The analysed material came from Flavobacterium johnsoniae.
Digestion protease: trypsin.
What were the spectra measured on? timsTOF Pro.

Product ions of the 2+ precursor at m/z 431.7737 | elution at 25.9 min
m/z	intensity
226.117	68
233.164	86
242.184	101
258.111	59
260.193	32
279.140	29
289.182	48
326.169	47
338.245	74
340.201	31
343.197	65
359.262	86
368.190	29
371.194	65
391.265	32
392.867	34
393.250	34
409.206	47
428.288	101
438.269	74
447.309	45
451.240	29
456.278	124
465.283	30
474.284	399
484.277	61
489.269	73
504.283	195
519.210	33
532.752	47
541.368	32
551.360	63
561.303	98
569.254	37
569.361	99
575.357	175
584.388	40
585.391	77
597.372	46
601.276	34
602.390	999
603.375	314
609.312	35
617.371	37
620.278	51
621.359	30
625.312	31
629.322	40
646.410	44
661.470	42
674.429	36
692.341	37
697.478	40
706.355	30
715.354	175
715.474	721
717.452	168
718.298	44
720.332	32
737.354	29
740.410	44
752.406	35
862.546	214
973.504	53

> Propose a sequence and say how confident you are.
  FLKDVLK	good

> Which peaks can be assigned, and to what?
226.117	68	n/a
233.164	86	a2+
242.184	101	y2-H2O+
258.111	59	n/a
260.193	32	y2+
279.140	29	n/a
289.182	48	n/a
326.169	47	n/a
338.245	74	n/a
340.201	31	n/a
343.197	65	internal-KDV
359.262	86	y3+
368.190	29	n/a
371.194	65	n/a
391.265	32	n/a
392.867	34	n/a
393.250	34	n/a
409.206	47	n/a
428.288	101	n/a
438.269	74	n/a
447.309	45	n/a
451.240	29	n/a
456.278	124	y4-H2O+
465.283	30	n/a
474.284	399	y4+
484.277	61	n/a
489.269	73	n/a
504.283	195	b4+
519.210	33	n/a
532.752	47	n/a
541.368	32	n/a
551.360	63	n/a
561.303	98	n/a
569.254	37	n/a
569.361	99	n/a
575.357	175	n/a
584.388	40	y5-H2O+
585.391	77	n/a
597.372	46	n/a
601.276	34	n/a
602.390	999	y5+
603.375	314	n/a
609.312	35	n/a
617.371	37	n/a
620.278	51	n/a
621.359	30	n/a
625.312	31	n/a
629.322	40	n/a
646.410	44	n/a
661.470	42	n/a
674.429	36	n/a
692.341	37	n/a
697.478	40	n/a
706.355	30	n/a
715.354	175	n/a
715.474	721	y6+
717.452	168	n/a
718.298	44	n/a
720.332	32	n/a
737.354	29	n/a
740.410	44	n/a
752.406	35	n/a
862.546	214	n/a
973.504	53	n/a

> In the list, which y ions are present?
y2, y3, y4, y5 and y6.

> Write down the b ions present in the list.
b4.

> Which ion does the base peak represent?
m/z 602.390 is identified as y5+, representing the last 5 residues (KDVLK), charge 1+.

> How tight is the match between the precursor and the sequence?
Taking 431.7735 as the calculated m/z, the error equals +0.5 ppm.